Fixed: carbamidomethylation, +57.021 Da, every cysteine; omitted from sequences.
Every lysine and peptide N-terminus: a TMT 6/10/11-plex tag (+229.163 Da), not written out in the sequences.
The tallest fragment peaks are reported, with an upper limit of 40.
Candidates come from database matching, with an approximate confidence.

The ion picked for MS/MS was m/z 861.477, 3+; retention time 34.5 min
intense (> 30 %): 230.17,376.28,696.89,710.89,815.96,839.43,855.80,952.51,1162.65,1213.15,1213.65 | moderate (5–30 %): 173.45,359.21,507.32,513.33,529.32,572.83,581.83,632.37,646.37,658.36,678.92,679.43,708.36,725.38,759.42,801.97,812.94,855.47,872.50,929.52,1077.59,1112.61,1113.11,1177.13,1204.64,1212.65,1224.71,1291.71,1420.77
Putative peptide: EAVEKEFEPLLNW[+31.9898]MK
Conf.: highly likely
PTMs: dioxidation on W13
Calculated mass: 2581.4070 Da
From protein: Endoplasmin (HSP90B1, P14625)
Location: 609-623
Organism: Homo sapiens
Observed mass: 2581.409 Da
Stretches of unproven order: A2-V3, K5-E6
Annotation: 710.89 [b8(2+)] | 1162.65 [y7] | 230.17 [cleaved tag] | 839.43 [y4] | 855.80 [precursor-NH3(3+)] | 815.96 [b10(2+)] | 376.28 [y1] | 952.51 [y5] | 572.83 [b6(2+)] | 1420.77 [b8] | 646.37 [b7(2+)] | 759.42 [b9(2+)] | 708.36 [y3-NH3] | 1113.11 [y14(2+) iso1] | 1291.71 [precursor(2+)] | 359.21 [b1] | 872.50 [b11(2+)] | 855.47 [precursor-H2O(3+)] | 507.32 [y2] | 725.38 [y3] | 581.83 [y7(2+)] | 929.52 [b12(2+)] | 658.36 [b4] | 1112.61 [y14(2+)] | 529.32 [b3]

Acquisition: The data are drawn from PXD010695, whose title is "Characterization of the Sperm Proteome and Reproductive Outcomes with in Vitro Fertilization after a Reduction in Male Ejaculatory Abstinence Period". Species of origin: Homo sapiens. The proteins underwent trypsin digestion. Precursors were fragmented using HCD; instrument: Orbitrap Fusion.